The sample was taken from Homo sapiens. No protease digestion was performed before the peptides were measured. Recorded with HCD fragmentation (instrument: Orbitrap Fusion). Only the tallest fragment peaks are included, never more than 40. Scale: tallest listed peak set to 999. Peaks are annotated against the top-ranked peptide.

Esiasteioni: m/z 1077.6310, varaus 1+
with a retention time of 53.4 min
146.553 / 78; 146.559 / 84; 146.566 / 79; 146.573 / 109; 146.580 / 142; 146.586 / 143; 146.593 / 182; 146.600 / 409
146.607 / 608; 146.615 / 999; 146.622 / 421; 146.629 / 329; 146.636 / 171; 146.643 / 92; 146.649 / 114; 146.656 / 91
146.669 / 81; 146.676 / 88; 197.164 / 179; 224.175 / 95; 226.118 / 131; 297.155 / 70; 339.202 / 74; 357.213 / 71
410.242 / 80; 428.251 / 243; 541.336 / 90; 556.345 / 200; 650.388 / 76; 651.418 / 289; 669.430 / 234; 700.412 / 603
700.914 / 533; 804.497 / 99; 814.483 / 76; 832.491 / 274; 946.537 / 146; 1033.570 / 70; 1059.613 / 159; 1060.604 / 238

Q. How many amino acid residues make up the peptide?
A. 9 residues in total.

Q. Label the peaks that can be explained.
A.
357.21 int. DKL
410.24 b4-H2O
428.25 b4
556.35 b5
650.39 y5
651.42 b6-H2O
669.43 b6
804.50 a7
814.48 b7-H2O
832.49 b7
946.54 b8
1059.61 precursor-H2O
1060.60 precursor-NH3

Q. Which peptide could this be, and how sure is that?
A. KLADKLYNL 0.90; or KLDAKLYNL 0.05
Two adjacent residues could be the other way round.

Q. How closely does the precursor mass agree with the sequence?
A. The deviation from the calculated m/z of 1077.6303 is +0.7 ppm.

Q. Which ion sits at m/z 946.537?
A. Ion: b8. m/z: 946.537. Corresponds to the first 8 residues (KLADKLYN), charge 1+.